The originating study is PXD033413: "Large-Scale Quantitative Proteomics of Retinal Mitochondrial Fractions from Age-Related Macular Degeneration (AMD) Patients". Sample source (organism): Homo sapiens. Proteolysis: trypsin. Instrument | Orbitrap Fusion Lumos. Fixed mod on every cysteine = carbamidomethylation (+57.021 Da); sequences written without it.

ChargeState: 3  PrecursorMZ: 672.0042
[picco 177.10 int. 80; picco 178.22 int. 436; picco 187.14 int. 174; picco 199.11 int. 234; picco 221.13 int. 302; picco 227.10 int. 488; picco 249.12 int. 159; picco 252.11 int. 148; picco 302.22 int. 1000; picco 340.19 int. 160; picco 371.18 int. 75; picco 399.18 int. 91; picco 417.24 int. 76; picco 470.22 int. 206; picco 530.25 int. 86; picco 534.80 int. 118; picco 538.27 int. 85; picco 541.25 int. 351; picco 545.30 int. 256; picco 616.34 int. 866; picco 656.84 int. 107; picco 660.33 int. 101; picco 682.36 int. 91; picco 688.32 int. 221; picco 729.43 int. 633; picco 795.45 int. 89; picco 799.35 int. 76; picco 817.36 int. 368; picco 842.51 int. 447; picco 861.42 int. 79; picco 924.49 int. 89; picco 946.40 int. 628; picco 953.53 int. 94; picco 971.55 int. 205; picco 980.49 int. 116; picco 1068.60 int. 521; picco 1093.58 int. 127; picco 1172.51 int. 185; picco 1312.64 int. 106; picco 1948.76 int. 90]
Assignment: GGHFAAFEEPELLAQDIR[+14.0157] (confidence 0.85) / anything else (confidence 0.15)
Chemical formula: C91H136N24O28
Calculated monoisotopic mass: 2012.9956 Da
Intensity explained: 77%
Bonds covered: 14 of 17
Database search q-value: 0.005
Protein match: Epoxide hydrolase 1 (EPHX1, P07099)
Residues: 429-446
Residues whose order the peaks leave open: G1-H3, I17-R18
Annotation:
[picco 177.10 int. 80 = unassigned; picco 178.22 int. 436 = unassigned; picco 187.14 int. 174 = unassigned; picco 199.11 int. 234 = internal-EP-CO; picco 221.13 int. 302 = unassigned; picco 227.10 int. 488 = internal-EP; picco 249.12 int. 159 = unassigned; picco 252.11 int. 148 = b3; picco 302.22 int. 1000 = y2; picco 340.19 int. 160 = internal-PEL; picco 371.18 int. 75 = a4; picco 399.18 int. 91 = b4; picco 417.24 int. 76 = y3; picco 470.22 int. 206 = b5; picco 530.25 int. 86 = unassigned; picco 534.80 int. 118 = y9(2+); picco 538.27 int. 85 = unassigned; picco 541.25 int. 351 = b6; picco 545.30 int. 256 = y4; picco 616.34 int. 866 = y5; picco 656.84 int. 107 = unassigned; picco 660.33 int. 101 = a7; picco 682.36 int. 91 = unassigned; picco 688.32 int. 221 = b7; picco 729.43 int. 633 = y6; picco 795.45 int. 89 = unassigned; picco 799.35 int. 76 = b8-H2O; picco 817.36 int. 368 = b8; picco 842.51 int. 447 = y7; picco 861.42 int. 79 = unassigned; picco 924.49 int. 89 = unassigned; picco 946.40 int. 628 = b9; picco 953.53 int. 94 = y8-H2O; picco 971.55 int. 205 = y8; picco 980.49 int. 116 = unassigned; picco 1068.60 int. 521 = y9; picco 1093.58 int. 127 = unassigned; picco 1172.51 int. 185 = b11; picco 1312.64 int. 106 = unassigned; picco 1948.76 int. 90 = unassigned]